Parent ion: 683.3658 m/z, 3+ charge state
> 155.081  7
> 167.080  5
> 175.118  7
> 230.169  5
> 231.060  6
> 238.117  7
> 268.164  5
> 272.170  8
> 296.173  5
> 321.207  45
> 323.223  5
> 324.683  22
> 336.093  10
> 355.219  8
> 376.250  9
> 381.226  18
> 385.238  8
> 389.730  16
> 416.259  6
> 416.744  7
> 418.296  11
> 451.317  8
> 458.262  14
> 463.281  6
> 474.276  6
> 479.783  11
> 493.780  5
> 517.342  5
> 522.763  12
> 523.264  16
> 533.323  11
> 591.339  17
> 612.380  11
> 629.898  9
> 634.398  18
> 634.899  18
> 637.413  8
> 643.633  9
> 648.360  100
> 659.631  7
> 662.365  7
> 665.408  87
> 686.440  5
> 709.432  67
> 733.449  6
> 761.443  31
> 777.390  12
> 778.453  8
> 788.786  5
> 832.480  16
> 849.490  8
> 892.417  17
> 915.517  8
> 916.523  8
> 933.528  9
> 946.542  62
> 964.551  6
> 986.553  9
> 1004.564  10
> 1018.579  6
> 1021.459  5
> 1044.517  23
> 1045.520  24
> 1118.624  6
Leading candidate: [+304.2071]-ASQGLATAPAS[+79.9663]PPVLQR
Estimated probability: 99%
Molecular formula: C80[13C]7H148N23[15N]2O29P
Monoisotopic mass: 2047.0788 Da
Precursor mass error: -1.6 ppm
Explained intensity: 52%
Backbone bonds with an ion: 12 of 16
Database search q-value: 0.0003
Order not fixed by the main ion series: P9-S11, P13-V14, L15-Q16
Annotation:
- 175.118: y1
- 416.259: y3
- 612.380: y5
- 709.432: y6
- 355.219: y6(2+)
- 1044.517: y9
- 522.763: y9(2+)
- 376.250: b1
- 463.281: b2
- 591.339: b3
- 648.360: b4
- 761.443: b5
- 832.480: b6
- 933.528: b7
- 1004.564: b8
- 778.453: y7-H3PO4
- 389.730: y7-H3PO4(2+)
- 849.490: y8-H3PO4
- 946.542: y9-H3PO4
- 1118.624: y11-H3PO4
- 915.517: b7-H2O
- 986.553: b8-H2O
- 733.449: a5
- 336.093: internal-PAS[+79.9663]
- 916.523: b7-H2O iso1
- 1045.520: y9 iso1

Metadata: Recorded for this sample: fraction: 1. Enzyme used for proteolysis: trypsin. Fragmentation was carried out by HCD.